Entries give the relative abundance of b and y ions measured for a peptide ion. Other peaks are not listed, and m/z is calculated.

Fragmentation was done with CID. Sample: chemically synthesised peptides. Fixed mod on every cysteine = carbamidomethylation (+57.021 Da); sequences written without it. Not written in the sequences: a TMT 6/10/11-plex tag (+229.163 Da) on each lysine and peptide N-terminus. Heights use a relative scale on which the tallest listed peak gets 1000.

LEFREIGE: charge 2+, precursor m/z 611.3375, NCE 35
(205.082, 90) = y_2
(318.166, 20) = y_3
(343.254, 240) = b_1
(388.237, 400) = b_4++
(452.758, 380) = b_5++
(472.297, 990) = b_2
(509.300, 160) = b_6++
(537.811, 260) = b_7++
(619.365, 170) = b_3
(750.378, 1000) = y_6
(775.466, 30) = b_4
(879.421, 350) = y_7
(904.509, 20) = b_5
(1017.593, 20) = b_6
(1074.615, 10) = b_7

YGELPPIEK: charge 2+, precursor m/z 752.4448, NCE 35
(376.276, 110) = y_1
(393.234, 60) = b_1
(406.758, 20) = y_5++
(450.255, 40) = b_2
(505.318, 80) = y_2
(579.298, 620) = b_3
(618.402, 40) = y_3
(692.382, 610) = b_4
(715.455, 140) = y_4
(789.434, 40) = b_5
(812.508, 1000) = y_5
(925.592, 210) = y_6
(999.571, 30) = b_7
(1054.635, 20) = y_7
(1111.656, 100) = y_8
(1128.614, 90) = b_8

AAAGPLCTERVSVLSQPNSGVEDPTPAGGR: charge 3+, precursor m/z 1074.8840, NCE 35
(372.244, 10) = b_2
(443.282, 10) = b_3
(457.252, 10) = y_5
(500.303, 20) = b_4
(655.352, 430) = y_7
(677.323, 10) = y_14++
(710.440, 10) = b_6
(741.353, 10) = y_15++
(770.379, 30) = y_8
(771.419, 30) = b_13++
(827.961, 20) = b_14++
(841.411, 10) = y_17++
(870.471, 70) = b_7
(871.477, 30) = b_15++
(899.422, 20) = y_9
(934.461, 10) = y_19++
(935.506, 70) = b_16++
(971.518, 40) = b_8
(983.995, 20) = y_20++
(998.490, 30) = y_10
(1041.054, 110) = b_18++
(1055.512, 40) = y_11
(1062.046, 30) = y_21++
(1084.570, 20) = b_19++
(1100.561, 20) = b_9
(1113.081, 20) = b_20++
(1126.567, 10) = y_22++
(1142.544, 10) = y_12
(1162.615, 30) = b_21++
(1177.091, 20) = y_23++
(1227.136, 70) = b_22++
(1256.587, 20) = y_13
(1284.650, 1000) = b_23++
(1313.648, 20) = y_25++
(1333.176, 20) = b_24++
(1353.639, 50) = y_14
(1355.730, 20) = b_11
(1362.174, 20) = y_26++
(1383.700, 20) = b_25++
(1390.685, 40) = y_27++
(1426.204, 30) = y_28++
(1432.227, 10) = b_26++
(1461.722, 30) = y_29++
(1467.745, 10) = b_27++
(1496.256, 20) = b_28++
(1524.766, 40) = b_29++
(1541.831, 20) = b_13
(1568.730, 10) = y_16
(1654.915, 20) = b_14
(1741.947, 20) = b_15
(1870.005, 40) = b_16

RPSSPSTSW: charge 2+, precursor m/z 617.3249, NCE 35
(205.097, 220) = y_1
(292.129, 320) = y_2
(329.198, 70) = b_4++
(377.724, 30) = b_5++
(386.271, 400) = b_1
(393.177, 50) = y_3
(421.240, 110) = b_6++
(471.764, 340) = b_7++
(480.209, 110) = y_4
(483.324, 50) = b_2
(515.280, 1000) = b_8++
(570.356, 50) = b_3
(577.262, 420) = y_5
(657.388, 230) = b_4
(664.294, 60) = y_6
(754.441, 20) = b_5
(841.473, 150) = b_6
(848.378, 240) = y_8
(942.521, 230) = b_7
(1029.553, 250) = b_8

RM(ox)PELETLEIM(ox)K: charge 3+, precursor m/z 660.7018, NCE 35
(376.276, 500) = y_1
(501.268, 333) = b_6++
(523.311, 667) = y_2
(551.792, 333) = b_7++
(608.334, 667) = b_8++
(636.395, 500) = y_3
(672.855, 1000) = b_9++
(729.397, 833) = b_10++
(765.438, 333) = y_4
(802.915, 333) = b_11++

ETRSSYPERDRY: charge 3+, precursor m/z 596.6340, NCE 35
(308.684, 45) = b_3++
(338.182, 318) = y_2
(359.213, 182) = b_1
(418.206, 91) = y_6++
(453.209, 45) = y_3
(477.248, 136) = b_6++
(525.775, 91) = b_7++
(586.770, 45) = y_9++
(616.362, 45) = b_3
(668.346, 91) = b_9++
(715.345, 136) = y_11++
(725.860, 1000) = b_10++